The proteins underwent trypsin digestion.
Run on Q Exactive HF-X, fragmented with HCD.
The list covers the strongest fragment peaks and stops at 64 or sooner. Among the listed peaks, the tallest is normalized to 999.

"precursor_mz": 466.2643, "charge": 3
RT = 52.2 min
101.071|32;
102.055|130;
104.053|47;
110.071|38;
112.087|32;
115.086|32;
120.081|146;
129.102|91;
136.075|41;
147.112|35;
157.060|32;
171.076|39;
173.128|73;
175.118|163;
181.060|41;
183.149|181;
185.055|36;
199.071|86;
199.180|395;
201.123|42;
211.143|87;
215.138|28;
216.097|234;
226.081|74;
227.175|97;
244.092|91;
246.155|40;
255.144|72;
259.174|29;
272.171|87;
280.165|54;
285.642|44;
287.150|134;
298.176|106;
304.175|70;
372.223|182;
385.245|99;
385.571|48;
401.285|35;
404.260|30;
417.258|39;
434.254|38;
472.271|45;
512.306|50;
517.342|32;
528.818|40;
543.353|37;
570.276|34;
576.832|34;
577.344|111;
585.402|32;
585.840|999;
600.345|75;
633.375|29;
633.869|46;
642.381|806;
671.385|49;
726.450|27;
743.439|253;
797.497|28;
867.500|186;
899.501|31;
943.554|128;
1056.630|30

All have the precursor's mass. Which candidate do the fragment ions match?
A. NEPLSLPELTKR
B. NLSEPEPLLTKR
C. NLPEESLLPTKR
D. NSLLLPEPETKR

It's A: NEPLSLPELTKR. The b and y ion matches total 11 for A, 4 for B, 3 for C and 2 for D.

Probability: 0.99
Peak identities:
102.055 → imm. E
112.087 → imm. R-NH3
175.118 → y1
216.097 → a2
226.081 → b2-H2O
244.092 → b2
259.174 → y4²⁺
280.165 → internal PLS-H2O
298.176 → internal PLS
372.223 → y6²⁺
404.260 → y3
472.271 → internal ELTK
517.342 → y4
528.818 → y9²⁺
577.344 → y10²⁺
743.439 → y6
943.554 → y8
1056.630 → y9
Probable second peptide in the scan: ILFRPVASQLPR (3+), giving b2 227.175, y2 272.171, y5 600.345, y6 671.385, b7 797.497, y8 867.500